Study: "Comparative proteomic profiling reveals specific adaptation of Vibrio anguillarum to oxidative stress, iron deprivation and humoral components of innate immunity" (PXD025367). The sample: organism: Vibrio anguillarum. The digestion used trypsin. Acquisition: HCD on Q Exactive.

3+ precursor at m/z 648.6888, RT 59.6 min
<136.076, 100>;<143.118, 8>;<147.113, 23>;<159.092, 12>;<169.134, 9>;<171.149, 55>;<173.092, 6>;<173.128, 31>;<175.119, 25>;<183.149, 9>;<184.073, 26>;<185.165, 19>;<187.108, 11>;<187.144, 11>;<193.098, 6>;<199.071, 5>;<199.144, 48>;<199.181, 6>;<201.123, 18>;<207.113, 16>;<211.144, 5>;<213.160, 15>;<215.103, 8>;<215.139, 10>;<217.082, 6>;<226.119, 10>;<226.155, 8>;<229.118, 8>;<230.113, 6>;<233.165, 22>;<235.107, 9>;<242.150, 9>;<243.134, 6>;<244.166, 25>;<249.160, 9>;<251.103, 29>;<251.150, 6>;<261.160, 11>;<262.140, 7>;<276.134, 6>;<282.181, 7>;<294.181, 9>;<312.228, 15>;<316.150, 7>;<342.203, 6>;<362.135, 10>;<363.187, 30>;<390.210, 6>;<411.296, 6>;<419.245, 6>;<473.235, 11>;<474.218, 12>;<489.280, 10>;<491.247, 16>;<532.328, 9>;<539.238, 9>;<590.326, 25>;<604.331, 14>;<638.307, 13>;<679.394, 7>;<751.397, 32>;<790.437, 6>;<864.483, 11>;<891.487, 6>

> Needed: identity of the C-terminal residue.
K, lysine.

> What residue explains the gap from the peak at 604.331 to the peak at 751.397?
The residue matching the gap of 147.066 is phenylalanine (F), residue mass 147.068.

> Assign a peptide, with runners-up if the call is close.
- VVLVSFQSGYIFIQTDK (prob. 0.99)

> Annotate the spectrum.
imm Y (136.076); y1 (147.113); a2 (171.149); y3-H2O++ (173.092); int(VL-CO) (185.165); int(VS) (187.108); int(TD-H2O) (199.071); b2 (199.144); int(SF-CO) (207.113); int(VL) (213.160); int(TD) (217.082); int(QT) (230.113); int(IF-CO) (233.165); int(SF) (235.107); int(IQ) (242.150); int(IF) (261.160); y2 (262.140); int(FQ) (276.134); b3 (312.228); y3 (363.187); b4 (411.296); y4-H2O (473.235); y4-NH3 (474.218); y4 (491.247); y5 (604.331); y6 (751.397); y7 (864.483)

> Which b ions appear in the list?
b2, b3 and b4.